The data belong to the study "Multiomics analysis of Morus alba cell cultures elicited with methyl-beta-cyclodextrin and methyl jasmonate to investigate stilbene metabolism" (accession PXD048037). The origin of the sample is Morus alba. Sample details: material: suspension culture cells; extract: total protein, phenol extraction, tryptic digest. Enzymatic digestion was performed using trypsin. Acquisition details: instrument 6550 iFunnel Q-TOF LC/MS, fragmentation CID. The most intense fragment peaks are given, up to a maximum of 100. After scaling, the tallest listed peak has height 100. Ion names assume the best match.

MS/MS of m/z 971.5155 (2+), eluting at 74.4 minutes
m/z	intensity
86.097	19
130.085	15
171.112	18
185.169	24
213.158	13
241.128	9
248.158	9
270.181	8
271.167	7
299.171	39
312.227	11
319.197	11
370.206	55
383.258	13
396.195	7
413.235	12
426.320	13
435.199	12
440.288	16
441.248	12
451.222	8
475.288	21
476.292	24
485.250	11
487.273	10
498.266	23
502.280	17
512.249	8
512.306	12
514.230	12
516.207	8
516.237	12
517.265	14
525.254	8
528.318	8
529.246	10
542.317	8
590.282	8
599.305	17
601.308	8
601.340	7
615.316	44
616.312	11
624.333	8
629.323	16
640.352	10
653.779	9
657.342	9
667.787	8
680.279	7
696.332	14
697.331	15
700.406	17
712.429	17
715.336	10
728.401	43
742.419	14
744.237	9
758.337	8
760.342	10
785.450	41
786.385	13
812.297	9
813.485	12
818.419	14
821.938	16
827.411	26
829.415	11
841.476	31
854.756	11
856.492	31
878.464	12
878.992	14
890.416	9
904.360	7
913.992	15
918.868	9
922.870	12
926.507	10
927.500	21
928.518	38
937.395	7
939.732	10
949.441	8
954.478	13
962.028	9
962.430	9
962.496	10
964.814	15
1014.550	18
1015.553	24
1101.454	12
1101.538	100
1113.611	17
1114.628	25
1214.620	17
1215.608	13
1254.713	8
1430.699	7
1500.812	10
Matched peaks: imm(L/I) = 86.097 | y1-NH3 = 130.085 | b2 = 213.158 | y2 = 248.158 | b3 = 312.227 | y3 = 319.197 | b4 = 383.258 | internal IVAE = 413.235 | y5-NH3 = 502.280 | b5 = 512.306 | y12-NH3 2+ = 599.305 | b6 = 615.316 | a7 = 700.406 | b7 = 728.401 | a8 = 813.485 | y8 = 818.419 | b8 = 841.476 | precursor-H2O 2+ = 962.496 | y11 = 1101.538 | y12 = 1214.620 | y14 = 1430.699
Putative peptide: VIVAECILPDAPDSSLATK (confidence 99%)
PTMs: none | Molecular formula: C85H144N20O29S | Theoretical neutral mass: 1941.0129 Da | Backbone bonds with an ion: 10 of 18 | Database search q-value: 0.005